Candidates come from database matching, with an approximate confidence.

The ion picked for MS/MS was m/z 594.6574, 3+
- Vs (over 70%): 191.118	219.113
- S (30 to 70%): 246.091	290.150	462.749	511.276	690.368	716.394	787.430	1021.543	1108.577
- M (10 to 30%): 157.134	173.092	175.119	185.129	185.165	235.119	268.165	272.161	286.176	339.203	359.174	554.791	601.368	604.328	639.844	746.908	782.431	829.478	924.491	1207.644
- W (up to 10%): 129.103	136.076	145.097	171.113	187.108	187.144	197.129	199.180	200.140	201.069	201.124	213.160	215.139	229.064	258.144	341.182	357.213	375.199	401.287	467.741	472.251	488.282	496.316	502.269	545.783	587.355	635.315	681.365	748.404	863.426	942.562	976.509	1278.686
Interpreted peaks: 191.118 a2 | 219.113 b2 | 1021.543 y9 | 290.150 b3 | 690.368 y13^2 | 462.749 y8^2 | 511.276 y9^2 | 1108.577 y10 | 716.394 y6 | 787.430 y7 | 554.791 y10^2 | 157.134 int. AI-28 | 173.092 int. TA | 639.844 y12^2 | 604.328 y11^2 | 601.368 y5 | 268.165 int. AIT-18 | 924.491 y8 | 235.119 int. PH | 286.176 int. AIT | 746.908 y14^2 | 782.431 y15^2 | 175.119 y1 | 185.129 int. AI | 272.161 int. TAV | 1207.644 y11 | 145.097 int. TA-28 | 187.108 int. VS | 357.213 int. AITA | 215.139 int. IT | 171.113 int. AV | 401.287 y3 | 187.144 int. IT-28 | 258.144 int. AVS | 502.269 y9-18^2 | 197.129 int. IT-18 | 681.365 y13-18^2 | 545.783 y10-18^2 | 1278.686 y12
Putative peptide: AFAITAVSPHADAELLR (99%)
Molecular formula: C80H128N22O24; Monoisotopic mass: 1780.9472 Da; Error: +1.8 ppm; Share of listed intensity explained: 81%; Source protein: Uncharacterized protein (GPY51_18350, A0A6L9JN01); Protein positions: 32-48; Taxon: Photorhabdus laumondii; Measured neutral mass: 1780.950 Da; Residues the ladder does not order: A1-F2, A13-E14

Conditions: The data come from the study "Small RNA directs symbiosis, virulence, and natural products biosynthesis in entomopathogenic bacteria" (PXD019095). The specimen is from Photorhabdus laumondii. The digest was prepared with trypsin. MS used: Q Exactive.